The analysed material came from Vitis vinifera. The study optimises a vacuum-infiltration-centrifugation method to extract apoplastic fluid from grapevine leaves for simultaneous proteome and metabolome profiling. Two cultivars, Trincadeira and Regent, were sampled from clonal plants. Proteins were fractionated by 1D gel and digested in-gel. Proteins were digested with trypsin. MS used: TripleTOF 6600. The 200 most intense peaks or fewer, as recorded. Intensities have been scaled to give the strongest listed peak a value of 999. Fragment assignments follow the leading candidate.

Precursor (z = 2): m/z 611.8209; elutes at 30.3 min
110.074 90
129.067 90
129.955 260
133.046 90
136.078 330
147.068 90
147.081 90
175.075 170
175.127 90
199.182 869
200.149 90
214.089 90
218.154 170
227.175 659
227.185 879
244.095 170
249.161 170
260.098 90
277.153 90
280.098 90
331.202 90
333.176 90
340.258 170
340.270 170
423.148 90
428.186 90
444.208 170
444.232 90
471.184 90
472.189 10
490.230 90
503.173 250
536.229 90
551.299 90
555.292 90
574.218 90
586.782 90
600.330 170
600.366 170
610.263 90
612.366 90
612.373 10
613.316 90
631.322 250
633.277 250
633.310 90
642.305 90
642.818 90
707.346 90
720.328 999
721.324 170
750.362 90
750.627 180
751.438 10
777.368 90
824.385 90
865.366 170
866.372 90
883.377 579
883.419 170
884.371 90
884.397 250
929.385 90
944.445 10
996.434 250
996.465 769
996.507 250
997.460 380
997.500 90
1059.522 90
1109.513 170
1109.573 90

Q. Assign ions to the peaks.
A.
* 218.154 = y2
* 333.176 = y3
* 633.277 = y6
* 720.328 = y7
* 883.377 = y8
* 996.465 = y9
* 1109.573 = y10
* 555.292 = y10++
* 227.175 = b2
* 340.258 = b3
* 444.208 = y4-NH3
* 865.366 = y8-H2O
* 490.230 = y9-NH3++
* 1059.522 = b10-NH3
* 199.182 = a2
* 244.095 = int. DQ
* 249.161 = int. LY-CO
* 277.153 = int. LY
* 423.148 = int. YSGD
* 136.078 = immonium Y
* 721.324 = y7 isotope
* 866.372 = y8-H2O isotope
* 884.371 = y8 isotope
* 997.460 = y9 isotope

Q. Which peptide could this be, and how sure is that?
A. ILLYSGDQDAK (secure)